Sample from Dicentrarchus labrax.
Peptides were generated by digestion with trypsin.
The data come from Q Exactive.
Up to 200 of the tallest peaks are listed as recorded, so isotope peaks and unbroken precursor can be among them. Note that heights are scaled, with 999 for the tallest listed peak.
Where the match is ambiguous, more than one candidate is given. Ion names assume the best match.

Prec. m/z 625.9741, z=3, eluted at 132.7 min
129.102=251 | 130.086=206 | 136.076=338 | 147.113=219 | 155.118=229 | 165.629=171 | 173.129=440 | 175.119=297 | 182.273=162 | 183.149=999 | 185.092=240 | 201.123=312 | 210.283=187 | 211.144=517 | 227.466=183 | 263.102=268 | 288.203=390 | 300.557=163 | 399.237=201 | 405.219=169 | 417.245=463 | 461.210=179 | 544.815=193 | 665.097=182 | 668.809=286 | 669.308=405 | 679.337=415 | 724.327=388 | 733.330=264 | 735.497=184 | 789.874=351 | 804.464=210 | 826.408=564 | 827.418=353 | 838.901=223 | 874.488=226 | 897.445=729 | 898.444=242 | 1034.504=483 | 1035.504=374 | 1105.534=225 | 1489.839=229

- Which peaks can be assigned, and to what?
  a2 = 173.129; y1 = 175.119; PL-CO internal = 183.149; SP internal = 185.092; b2 = 201.123; PL internal = 211.144; FD internal = 263.102; y2 = 288.203; y3-H2O = 399.237; y3 = 417.245; y11++ = 668.809; y11++ isotope = 669.308; y5 = 679.337; y12-H2O++ = 724.327; y12++ = 733.330; y13++ = 789.874; y6 = 826.408; y6 isotope = 827.418; y7 = 897.445; y7 isotope = 898.444; y8 = 1034.504; y8 isotope = 1035.504; y9 = 1105.534

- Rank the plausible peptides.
  LSPLEAC[Carbamidomethyl]AHAFFDELR, 99%